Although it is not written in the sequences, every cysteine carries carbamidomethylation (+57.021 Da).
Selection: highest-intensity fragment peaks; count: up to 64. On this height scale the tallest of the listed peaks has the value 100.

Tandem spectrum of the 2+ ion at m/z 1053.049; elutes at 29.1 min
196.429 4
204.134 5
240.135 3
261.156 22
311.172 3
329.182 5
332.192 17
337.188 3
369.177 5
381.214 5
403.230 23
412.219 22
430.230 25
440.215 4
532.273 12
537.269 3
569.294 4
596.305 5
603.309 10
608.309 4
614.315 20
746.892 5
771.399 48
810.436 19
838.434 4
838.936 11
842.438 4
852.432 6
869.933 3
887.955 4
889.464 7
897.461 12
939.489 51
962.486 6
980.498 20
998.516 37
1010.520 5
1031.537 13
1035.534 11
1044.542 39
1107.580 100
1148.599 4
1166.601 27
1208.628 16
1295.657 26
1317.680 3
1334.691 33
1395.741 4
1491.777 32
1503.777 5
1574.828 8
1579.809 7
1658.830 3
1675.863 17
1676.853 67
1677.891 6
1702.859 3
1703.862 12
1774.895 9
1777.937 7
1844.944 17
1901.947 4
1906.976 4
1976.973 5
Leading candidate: KAETPSPVSTPAPAPAAEAAGGK - secure
Mods: none
Calculated monoisotopic mass: 2104.0800 Da
Protein: Eukaryotic translation initiation factor 5B (SMACR_01718, A0A8S9A5E6)
Neutral mass: 2104.083 Da
Order not shown by the fragments: K1-E3, P5-S6, P7-V8, P15-A16, G22-K23
Assignments:
1107.580: y13
939.489: y11
771.399: y9
1044.542: precursor-NH3^2
998.516: b10
1334.691: b14
1491.777: y17
1166.601: b12
1295.657: y15
430.230: b4
403.230: y5
261.156: y3
412.219: b4-H2O
614.315: b6
980.498: b10-H2O
810.436: b8
1844.944: b20
1675.863: y19
332.192: y4
1208.628: y14
897.461: b9
532.273: y6
603.309: y7
596.305: b6-H2O
204.134: y2
329.182: b3
1010.520: y12
381.214: int. PSPV
369.177: int. PAAE
1901.947: b21
1148.599: b12-H2O
842.438: y10
440.215: int. PAAEA
838.434: y19^2
569.294: int. PSPVST
311.172: b3-H2O
1317.680: b14-NH3
337.188: int. PAPA
1702.859: b18
240.135: int. APA
537.269: int. PAPAAE
1658.830: y19-NH3

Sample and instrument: The biological source of the sample is Sordaria macrospora. Recorded for this sample: strain: R19027 (wild type); genotype: wild type; genome: PRJNA391581; material: mycelium; time: 7 days; medium: BMM liquid medium; method: trypsin digestion, pH 8. Digestion enzyme: trypsin.